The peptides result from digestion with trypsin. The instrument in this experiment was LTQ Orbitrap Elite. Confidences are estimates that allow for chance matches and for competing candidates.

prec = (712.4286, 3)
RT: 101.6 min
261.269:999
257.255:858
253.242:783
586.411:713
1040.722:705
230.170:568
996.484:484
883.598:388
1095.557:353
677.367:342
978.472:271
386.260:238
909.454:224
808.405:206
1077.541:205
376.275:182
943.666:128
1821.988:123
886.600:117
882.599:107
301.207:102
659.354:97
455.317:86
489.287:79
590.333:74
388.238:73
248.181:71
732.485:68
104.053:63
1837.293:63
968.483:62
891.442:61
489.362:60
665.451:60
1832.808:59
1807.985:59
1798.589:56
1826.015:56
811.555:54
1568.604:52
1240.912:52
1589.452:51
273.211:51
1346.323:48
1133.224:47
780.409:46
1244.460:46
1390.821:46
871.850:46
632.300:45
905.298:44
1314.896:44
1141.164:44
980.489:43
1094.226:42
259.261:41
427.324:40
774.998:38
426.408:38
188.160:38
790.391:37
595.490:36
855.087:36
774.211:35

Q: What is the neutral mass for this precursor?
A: The expression (m/z − 1.00728) × 3 evaluates to 2134.264 Da.

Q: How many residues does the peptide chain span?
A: Residues: 14.

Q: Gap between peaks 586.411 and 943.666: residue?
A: Observed 357.255, residue mass 357.258, matched to lysine (K) with a TMT 6/10/11-plex tag.

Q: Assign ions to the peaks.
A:
* 376.275 = y1
* 489.362 = y2
* 586.411 = y3
* 943.666 = y4
* 1040.722 = y5
* 301.207 = b1
* 388.238 = b2
* 489.287 = b3
* 590.333 = b4
* 677.367 = b5
* 808.405 = b6
* 909.454 = b7
* 996.484 = b8
* 1095.557 = b9
* 659.354 = b5-H2O
* 790.391 = b6-H2O
* 891.442 = b7-H2O
* 978.472 = b8-H2O
* 1077.541 = b9-H2O
* 273.211 = a1
* 780.409 = a6
* 427.324 = PK[TMT6plex]-CO internal
* 455.317 = PK[TMT6plex] internal
* 665.451 = PK[TMT6plex]PL internal
* 104.053 = immonium M
* 230.170 = intact tag

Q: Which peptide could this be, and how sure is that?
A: [TMT6plex]-ASTTSMTSVPK[TMT6plex]PLK[TMT6plex], probability 0.99